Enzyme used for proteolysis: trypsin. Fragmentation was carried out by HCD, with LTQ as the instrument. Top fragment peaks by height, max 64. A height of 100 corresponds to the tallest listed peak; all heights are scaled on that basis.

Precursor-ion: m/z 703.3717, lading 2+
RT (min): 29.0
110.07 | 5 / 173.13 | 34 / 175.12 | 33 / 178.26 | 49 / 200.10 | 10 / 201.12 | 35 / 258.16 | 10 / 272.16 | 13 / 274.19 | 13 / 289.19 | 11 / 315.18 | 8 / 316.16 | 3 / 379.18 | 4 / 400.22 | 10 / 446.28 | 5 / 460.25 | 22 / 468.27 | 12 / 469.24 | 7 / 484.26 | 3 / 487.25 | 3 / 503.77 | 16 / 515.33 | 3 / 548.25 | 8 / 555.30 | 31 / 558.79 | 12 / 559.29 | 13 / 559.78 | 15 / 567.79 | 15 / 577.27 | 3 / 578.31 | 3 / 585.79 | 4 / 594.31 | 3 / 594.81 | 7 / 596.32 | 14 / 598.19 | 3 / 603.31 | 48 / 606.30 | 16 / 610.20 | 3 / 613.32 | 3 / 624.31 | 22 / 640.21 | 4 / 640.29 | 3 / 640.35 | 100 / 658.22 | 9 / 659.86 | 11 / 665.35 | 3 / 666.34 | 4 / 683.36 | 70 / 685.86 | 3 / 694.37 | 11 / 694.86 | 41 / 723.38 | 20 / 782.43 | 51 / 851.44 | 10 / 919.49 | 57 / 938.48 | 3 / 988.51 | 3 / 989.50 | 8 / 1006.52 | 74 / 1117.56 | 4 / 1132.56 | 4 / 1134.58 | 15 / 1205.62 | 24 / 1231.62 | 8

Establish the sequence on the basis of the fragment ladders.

Precursor m/z = 703.3717, charge = 2+, neutral mass = 1404.729 Da.

y series read C-terminus first; origin at water plus a proton (19.018):
y1 175.12: +156.10 = R
y2 274.19: +99.07 = V
y4 468.27: +194.08 = a mass that would fit G + H
y5 555.30: +87.03 = S
y6 683.36: +128.06 = Q
y7 782.43: +99.07 = V
y8 919.49: +137.06 = H
y9 1006.52: +87.03 = S
y10 1134.58: +128.06 = Q
y11 1205.62: +71.04 = A
From: last y ion; to: whole peptide (MH+); difference: 200.12 = a mass that would fit L/I + S, or T + V

b ions: N-terminus first, starting mass one proton (1.007):
b2 201.12: +200.11 = a mass that would fit L/I + S, or T + V
b3 272.16: +71.04 = A
b4 400.22: +128.06 = Q
b5 487.25: +87.03 = S
b6 624.31: +137.06 = H
b7 723.38: +99.07 = V
b8 851.44: +128.06 = Q
b9 938.48: +87.04 = S
b11 1132.56: +194.08 = a mass that would fit G + H
b12 1231.62: +99.06 = V
Taking water and the last b ion from MH+ leaves 156.11 = R

What the steps support is (200.11 Da)AQSHVQS(194.08 Da)VR; they leave the rest open.

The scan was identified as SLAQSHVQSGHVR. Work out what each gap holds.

The gap of 200.11 is SL, calculated 200.116.
The gap of 194.08 is GH, calculated 194.080.
Peptide mass: 1404.722 Da (calculated).

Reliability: 99%
Fragment annotation: {"110.07": "immonium H", "173.13": "a2", "175.12": "y1", "200.10": "int(AQ)", "201.12": "b2", "272.16": "b3", "274.19": "y2", "400.22": "b4", "460.25": "y8++", "468.27": "y4", "469.24": "b5-H2O", "487.25": "b5", "503.77": "y9++", "555.30": "y5", "558.79": "y10-H2O++", "559.29": "y10-NH3++", "559.78": "y10-NH3++ M+1", "567.79": "y10++", "594.31": "y11-H2O++", "594.81": "y11-NH3++", "596.32": "a6", "603.31": "y11++", "606.30": "b6-H2O", "624.31": "b6", "659.86": "y12++", "665.35": "y6-H2O", "666.34": "y6-NH3", "683.36": "y6", "694.37": "precursor-H2O++", "694.86": "precursor-NH3++", "723.38": "b7", "782.43": "y7", "851.44": "b8", "919.49": "y8", "938.48": "b9", "988.51": "y9-H2O", "989.50": "y9-NH3", "1006.52": "y9", "1117.56": "y10-NH3", "1132.56": "b11", "1134.58": "y10", "1205.62": "y11", "1231.62": "b12"}